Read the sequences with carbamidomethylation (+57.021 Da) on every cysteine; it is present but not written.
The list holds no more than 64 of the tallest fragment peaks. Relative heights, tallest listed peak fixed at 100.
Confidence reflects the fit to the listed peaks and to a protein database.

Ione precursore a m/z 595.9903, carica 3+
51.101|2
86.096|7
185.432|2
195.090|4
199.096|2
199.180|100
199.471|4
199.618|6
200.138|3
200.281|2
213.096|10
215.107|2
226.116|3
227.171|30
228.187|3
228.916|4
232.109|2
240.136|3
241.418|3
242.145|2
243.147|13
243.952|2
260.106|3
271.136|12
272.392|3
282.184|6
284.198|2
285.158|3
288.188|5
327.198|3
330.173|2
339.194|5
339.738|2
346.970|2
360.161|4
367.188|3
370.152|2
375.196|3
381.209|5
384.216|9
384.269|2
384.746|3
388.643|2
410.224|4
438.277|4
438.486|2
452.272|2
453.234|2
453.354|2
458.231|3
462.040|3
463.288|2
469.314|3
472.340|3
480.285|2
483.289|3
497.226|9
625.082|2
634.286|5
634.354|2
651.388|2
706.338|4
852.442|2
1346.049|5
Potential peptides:
- LLGNVLVCVLAHHFGH - low, 55%
Observed mass: 1784.949 Da
Fragment assignments:
  86.096 imm L/I
  199.180 a2
  213.096 y2
  227.171 b2
  232.109 internal VC-CO
  260.106 internal VC
  271.136 internal GNV
  284.198 b3
  360.161 y3
  381.209 b4-NH3
  480.285 b5-NH3
  497.226 y4
  634.286 y5

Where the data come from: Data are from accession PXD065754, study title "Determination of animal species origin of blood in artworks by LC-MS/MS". Tryptic digestion (2 h, 25 °C, 50 mM NH4HCO3), C18 cleanup, dried; nanoLC on PepMap C18 trap and analytical column, formic acid water/acetonitrile gradient, ESI-Q-TOF MS/MS in positive mode, data-dependent top-10 fragmentation. Recorded for this sample: extract: tryptic peptide digest. The sample was digested using trypsin. The measurements were made on timsTOF HT.